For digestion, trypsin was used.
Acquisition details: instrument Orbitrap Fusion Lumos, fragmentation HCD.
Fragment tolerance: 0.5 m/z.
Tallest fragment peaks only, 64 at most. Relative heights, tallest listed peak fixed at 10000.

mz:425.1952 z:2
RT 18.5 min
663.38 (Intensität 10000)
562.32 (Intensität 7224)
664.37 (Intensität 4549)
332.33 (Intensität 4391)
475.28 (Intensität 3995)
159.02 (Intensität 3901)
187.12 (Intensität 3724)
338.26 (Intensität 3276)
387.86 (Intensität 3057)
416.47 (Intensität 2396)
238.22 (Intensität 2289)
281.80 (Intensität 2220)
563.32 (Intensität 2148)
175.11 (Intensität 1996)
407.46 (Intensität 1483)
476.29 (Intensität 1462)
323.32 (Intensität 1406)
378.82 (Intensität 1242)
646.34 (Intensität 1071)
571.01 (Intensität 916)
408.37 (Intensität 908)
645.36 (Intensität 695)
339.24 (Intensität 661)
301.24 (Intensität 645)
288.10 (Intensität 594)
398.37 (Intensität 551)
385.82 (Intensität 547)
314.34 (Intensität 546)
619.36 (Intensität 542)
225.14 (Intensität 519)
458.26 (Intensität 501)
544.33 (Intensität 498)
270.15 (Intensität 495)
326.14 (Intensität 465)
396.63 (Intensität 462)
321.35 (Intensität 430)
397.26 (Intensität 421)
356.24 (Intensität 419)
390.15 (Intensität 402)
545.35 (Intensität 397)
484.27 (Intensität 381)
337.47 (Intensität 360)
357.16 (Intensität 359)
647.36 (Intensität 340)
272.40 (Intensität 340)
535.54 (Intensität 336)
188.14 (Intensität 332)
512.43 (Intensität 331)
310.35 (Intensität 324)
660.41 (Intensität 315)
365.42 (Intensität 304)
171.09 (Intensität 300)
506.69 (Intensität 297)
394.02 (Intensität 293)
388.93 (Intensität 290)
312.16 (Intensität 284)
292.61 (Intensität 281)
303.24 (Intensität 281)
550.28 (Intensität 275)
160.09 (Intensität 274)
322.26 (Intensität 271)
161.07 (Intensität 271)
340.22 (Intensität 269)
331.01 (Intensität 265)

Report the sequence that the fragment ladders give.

Neutral precursor mass: 848.376 Da, from m/z 425.1952 at charge 2+.

y series read C-terminus first; origin at water plus a proton (19.018):
y1 175.11: +156.09 = R
y2 338.26: +163.15 = Y
y3 475.28: +137.02 = H
y4 562.32: +87.04 = S
y5 663.38: +101.06 = T
MH+ minus the last y ion: 186.00 = maybe W, or A + D, or E + G, or S + V; order not shown

Start at 1.007 (a proton) and follow the b series from the N-terminus:
b(n) 187.12: +186.11 = maybe W, or A + D, or E + G, or S + V; order not shown
b(n) 288.10: +100.98 = T

That gives [186.11 Da]TSHYR; these steps do not settle the rest.

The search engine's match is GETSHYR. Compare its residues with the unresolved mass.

The gap of 186.11 is GE, calculated 186.064.
Peptide mass: 848.378 Da (calculated).

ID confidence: 99%
Labelled peaks: {"y(5)+": 663.38, "y(4)+": 562.32, "y(5)+ isotope": 664.37, "y(5)++": 332.33, "y(3)+": 475.28, "a(2)+": 159.02, "b(2)+": 187.12, "y(2)+": 338.26, "prec-H2O++": 416.47, "y(4)++": 281.80, "y(4)+ isotope": 563.32, "y(1)+": 175.11, "y(3)+ isotope": 476.29, "y(5)-H2O++": 323.32, "y(5)-NH3+": 646.34, "y(5)-H2O+": 645.36, "b(3)+": 288.10, "y(3)-NH3+": 458.26, "y(4)-H2O+": 544.33, "b(3)-H2O+": 270.15}